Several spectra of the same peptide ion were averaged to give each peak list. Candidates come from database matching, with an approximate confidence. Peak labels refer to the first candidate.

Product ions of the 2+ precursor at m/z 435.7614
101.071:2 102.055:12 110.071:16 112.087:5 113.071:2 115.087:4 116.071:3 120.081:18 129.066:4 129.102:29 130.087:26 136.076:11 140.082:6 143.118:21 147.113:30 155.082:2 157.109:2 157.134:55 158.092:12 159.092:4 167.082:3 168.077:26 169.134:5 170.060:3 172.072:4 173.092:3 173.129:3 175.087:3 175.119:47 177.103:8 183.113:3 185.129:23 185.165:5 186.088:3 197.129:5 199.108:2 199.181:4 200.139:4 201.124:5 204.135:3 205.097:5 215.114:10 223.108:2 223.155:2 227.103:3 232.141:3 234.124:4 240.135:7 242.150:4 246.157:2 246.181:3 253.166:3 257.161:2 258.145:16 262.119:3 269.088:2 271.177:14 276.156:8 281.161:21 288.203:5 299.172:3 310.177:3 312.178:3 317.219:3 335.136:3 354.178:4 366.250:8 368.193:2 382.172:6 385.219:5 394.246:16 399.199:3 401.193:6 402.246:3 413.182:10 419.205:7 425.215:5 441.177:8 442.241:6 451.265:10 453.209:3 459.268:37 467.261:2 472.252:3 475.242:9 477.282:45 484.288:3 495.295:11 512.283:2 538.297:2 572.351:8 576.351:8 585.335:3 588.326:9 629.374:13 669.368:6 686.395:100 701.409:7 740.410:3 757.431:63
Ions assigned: y7+ = 686.395, y8+ = 757.431, a2+ = 157.134, y1+ = 175.119, y4+ = 459.268, b2+ = 185.129, b4-H2O+ = 281.161, b5-H2O+ = 394.246, y2-NH3+ = 271.177, y6+ = 629.374, y1-NH3+ = 158.092, b6-H2O+ = 451.265, y5+ = 572.351, y4-NH3+ = 442.241, y7-NH3+ = 669.368, imm(R-NH3) = 112.087, y3-NH3+ = 385.219, y2+ = 288.203, int AG = 129.066, int GN = 172.072, b3+ = 242.150, b4+ = 299.172, int AGG = 186.088, y8-NH3+ = 740.410, y3+ = 402.246, int AG-CO = 101.071, y1-H2O+ = 157.109
First choice: LAGGIGNIR
Probability: 99%
Intensity explained: 48%
Bond coverage: 8 of 8
Order not shown by the fragments: none

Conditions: Sample organism: Escherichia coli. Tandem mass spectra were obtained by HCD.